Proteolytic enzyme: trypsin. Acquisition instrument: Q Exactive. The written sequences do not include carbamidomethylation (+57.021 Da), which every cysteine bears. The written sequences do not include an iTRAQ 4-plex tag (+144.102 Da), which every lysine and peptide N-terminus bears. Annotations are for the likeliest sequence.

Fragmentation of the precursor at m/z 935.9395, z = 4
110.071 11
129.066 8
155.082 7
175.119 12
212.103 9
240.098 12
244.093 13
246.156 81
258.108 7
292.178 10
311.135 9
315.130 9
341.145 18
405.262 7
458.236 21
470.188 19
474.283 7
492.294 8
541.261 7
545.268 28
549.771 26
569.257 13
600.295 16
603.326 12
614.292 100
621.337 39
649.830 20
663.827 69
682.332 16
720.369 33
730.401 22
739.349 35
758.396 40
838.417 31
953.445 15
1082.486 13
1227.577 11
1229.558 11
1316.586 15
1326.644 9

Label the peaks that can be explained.
175.119 y1
246.156 y2
458.236 y4
545.268 y5
682.332 y6
739.349 y7
838.417 y8
953.445 y9
1082.486 y10
1229.558 y11
1316.586 y12
292.178 b1
405.262 b2
492.294 b3
621.337 b4
758.396 b5
549.771 b9++
1227.577 b10
614.292 b10++
1326.644 b11
663.827 b11++
720.369 b12++
474.283 b3-H2O
603.326 b4-H2O
730.401 a5
129.066 int(AG)
155.082 int(PG)
212.103 int(PGG)
240.098 int(EQ-H2O)
244.093 int(GGE)
258.108 int(EQ)
315.130 int(AGAD)
341.145 int(PGGE)
470.188 int(PGGEE)
569.257 int(PGGEEV)
110.071 immonium H

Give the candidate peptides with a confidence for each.
FLSEHPGGEEVLLEQAGADATESFEDVGHSPDAR
Assignment confidence: very strong
Competing matches: none

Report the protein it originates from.
Cytochrome b5 type B (Cyb5b, Q9CQX2), residues 51 to 84.

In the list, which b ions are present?
b1, b2, b3, b4, b5, b9, b10, b11 and b12.